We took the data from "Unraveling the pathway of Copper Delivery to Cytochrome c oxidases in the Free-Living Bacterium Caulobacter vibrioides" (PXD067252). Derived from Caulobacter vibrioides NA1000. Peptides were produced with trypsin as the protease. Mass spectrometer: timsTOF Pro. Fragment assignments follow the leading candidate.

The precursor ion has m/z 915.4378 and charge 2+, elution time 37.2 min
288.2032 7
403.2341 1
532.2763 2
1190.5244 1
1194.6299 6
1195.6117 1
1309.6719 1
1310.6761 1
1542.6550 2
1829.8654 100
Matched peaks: 288.2032: y(2), 403.2341: y(3), 532.2763: y(4), 1190.5244: y(9)-NH3, 1542.6550: b(12), 1829.8654: p
Best match: YFQIAPC(+57.02)FRDEDLR, low, 60%
Observed mass: 1828.861 Da